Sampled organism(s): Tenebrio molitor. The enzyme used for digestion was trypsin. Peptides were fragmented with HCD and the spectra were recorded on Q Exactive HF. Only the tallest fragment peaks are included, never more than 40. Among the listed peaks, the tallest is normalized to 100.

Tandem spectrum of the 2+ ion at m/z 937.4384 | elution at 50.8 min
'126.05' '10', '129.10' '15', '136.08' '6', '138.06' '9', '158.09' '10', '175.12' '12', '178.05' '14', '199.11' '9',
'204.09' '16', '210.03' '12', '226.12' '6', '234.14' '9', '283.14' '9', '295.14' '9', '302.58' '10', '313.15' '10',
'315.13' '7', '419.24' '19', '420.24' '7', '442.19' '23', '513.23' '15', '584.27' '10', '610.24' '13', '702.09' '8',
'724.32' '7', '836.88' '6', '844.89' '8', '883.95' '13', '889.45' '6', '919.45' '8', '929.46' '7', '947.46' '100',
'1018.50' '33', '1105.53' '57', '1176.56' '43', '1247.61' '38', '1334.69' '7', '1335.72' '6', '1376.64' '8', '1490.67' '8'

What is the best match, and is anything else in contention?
{"NAPTNEAASAPSSQEPFR": "99%"}

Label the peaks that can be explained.
947.46 = y8 | 1105.53 = y10 | 1176.56 = y11 | 1247.61 = y12 | 1018.50 = y9 | 442.19 = PTNE internal | 419.24 = y3 | 513.23 = PTNEA internal | 610.24 = b6-NH3 | 175.12 = y1 | 313.15 = PTN internal | 158.09 = a2 | 584.27 = PTNEAA internal | 295.14 = PTN-H2O internal | 199.11 = PT internal | 283.14 = b3 | 1490.67 = y14 | 844.89 = y16++ | 1376.64 = y13 | 315.13 = NEA internal | 929.46 = y8-H2O